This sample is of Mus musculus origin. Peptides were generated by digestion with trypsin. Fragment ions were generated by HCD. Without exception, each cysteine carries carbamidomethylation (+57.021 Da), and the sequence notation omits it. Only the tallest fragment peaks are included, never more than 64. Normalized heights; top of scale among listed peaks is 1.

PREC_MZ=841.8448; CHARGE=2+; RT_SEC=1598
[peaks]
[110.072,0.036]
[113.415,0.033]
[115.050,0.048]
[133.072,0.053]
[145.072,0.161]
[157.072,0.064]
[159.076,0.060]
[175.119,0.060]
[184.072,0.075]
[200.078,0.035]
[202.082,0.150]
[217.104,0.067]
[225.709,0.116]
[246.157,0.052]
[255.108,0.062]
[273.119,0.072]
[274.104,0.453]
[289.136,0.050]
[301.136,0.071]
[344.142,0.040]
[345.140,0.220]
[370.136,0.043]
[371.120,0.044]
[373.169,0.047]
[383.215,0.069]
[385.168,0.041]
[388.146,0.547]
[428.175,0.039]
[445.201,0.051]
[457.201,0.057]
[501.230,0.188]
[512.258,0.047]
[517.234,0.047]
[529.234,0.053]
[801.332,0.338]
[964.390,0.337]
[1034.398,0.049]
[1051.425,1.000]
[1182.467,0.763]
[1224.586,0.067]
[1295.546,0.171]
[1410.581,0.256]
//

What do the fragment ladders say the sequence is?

A precursor at m/z 841.8448 with charge 2+ means a neutral mass of 1681.675 Da.

y series, C-terminal end first, starting from the mass of water plus a proton (19.018):
y1 175.119: +156.101 = R
y2 246.157: +71.038 = A
y3 383.215: +137.058 = H
y4 512.258: +129.043 = E
y6 801.332: +289.074 = maybe C(+57.02) + E; order not shown
y7 964.390: +163.058 = Y
y8 1051.425: +87.035 = S
y9 1182.467: +131.042 = M
y10 1295.546: +113.079 = L/I
y11 1410.581: +115.035 = D
MH+ exceeds the last y ion by 272.10, corresponding to a stretch that the mass alone does not identify

Here is the b series, read from the N-terminus and starting from a proton (1.007):
b? 115.050: +114.043 = possibly N, or G + G
b? 202.082: +87.032 = S
b? 273.119: +71.037 = A
b? 388.146: +115.027 = D
b? 501.230: +113.084 = L/I

Combined: [114.043 Da]SADLMSY[289.074 Da]EHAR. These steps give only the mass of each gap. L is written for L/I.

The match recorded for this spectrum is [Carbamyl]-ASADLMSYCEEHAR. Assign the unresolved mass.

114.043: [Carbamyl]-A, 114.043 by calculation
289.074: C[Carbamidomethyl]E, 289.073 by calculation
Its calculated mass is 1681.682 Da, and the precursor gives 1681.675.

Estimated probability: 0.85
Identified fragments: 110.07 immonium H, 115.05 b1, 159.08 int SA, 175.12 y1, 184.07 b2-18, 202.08 b2, 246.16 y2, 255.11 b3-18, 273.12 b3, 274.10 int SAD, 370.14 b4-18, 383.22 y3, 388.15 b4, 501.23 b5, 512.26 y4, 801.33 y6, 964.39 y7, 1034.40 y8-17, 1051.43 y8, 1182.47 y9, 1295.55 y10, 1410.58 y11